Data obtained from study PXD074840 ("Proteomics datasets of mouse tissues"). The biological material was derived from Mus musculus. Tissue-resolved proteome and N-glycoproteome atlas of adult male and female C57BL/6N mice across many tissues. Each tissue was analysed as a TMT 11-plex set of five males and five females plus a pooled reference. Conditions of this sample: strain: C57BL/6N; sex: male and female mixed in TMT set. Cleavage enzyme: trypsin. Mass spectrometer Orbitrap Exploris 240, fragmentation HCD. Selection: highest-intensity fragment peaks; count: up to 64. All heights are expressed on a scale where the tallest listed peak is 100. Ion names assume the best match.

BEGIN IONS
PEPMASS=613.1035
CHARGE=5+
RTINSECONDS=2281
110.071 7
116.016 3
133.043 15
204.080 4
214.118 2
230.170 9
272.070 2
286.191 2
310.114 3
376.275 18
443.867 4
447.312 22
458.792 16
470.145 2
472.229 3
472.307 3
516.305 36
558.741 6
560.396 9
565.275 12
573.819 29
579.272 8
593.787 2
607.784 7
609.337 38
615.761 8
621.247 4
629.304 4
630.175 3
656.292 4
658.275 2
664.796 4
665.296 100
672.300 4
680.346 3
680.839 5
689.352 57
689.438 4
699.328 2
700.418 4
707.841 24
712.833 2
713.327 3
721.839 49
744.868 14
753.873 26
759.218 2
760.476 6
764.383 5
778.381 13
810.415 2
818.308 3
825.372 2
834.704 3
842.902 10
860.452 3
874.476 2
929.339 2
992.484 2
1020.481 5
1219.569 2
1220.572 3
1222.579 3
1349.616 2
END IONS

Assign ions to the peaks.
ion	m/z
b9++	665.296
y10++	689.352
b10++	721.839
y9++	609.337
y7++	516.305
y8++	573.819
y11++	753.873
y2	447.312
y1	376.275
y6++	458.792
immonium C(cam)	133.043
y11-H2O++	744.868
b11++	778.381
b12++	842.902
y3	560.396
cleaved tag	230.170
b7++	579.272
immonium H	110.071
b8++	607.784
y5	760.476
y10-NH3++	680.839
b6	1020.481
b4	700.418
b9+++	443.867
b9-H2O++	656.292
y4	689.438
internal HGD	310.114
internal NK[+229.1629]	472.307
b5	860.452
b10-NH3++	713.327
b19+++	834.704
y10-H2O++	680.346
a6	992.484
y12++	810.415
internal C[+57.0215]HGD	470.145
b2	214.118
b10-H2O++	712.833
b3++	286.191

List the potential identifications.
VNK[+229.1629]EC[+57.0215]C[+57.0215]HGDLLEC[+57.0215]ADDRAELAK[+229.1629] (high, 99%)

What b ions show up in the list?
b2, b3, b4, b5, b6, b7, b8, b9, b10, b11, b12 and b19.

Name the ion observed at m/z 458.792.
m/z 458.792: y6++, the last 6 residues (RAELAK), charge 2+.

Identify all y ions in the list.
y1, y2, y3, y4, y5, y6, y7, y8, y9, y10, y11 and y12.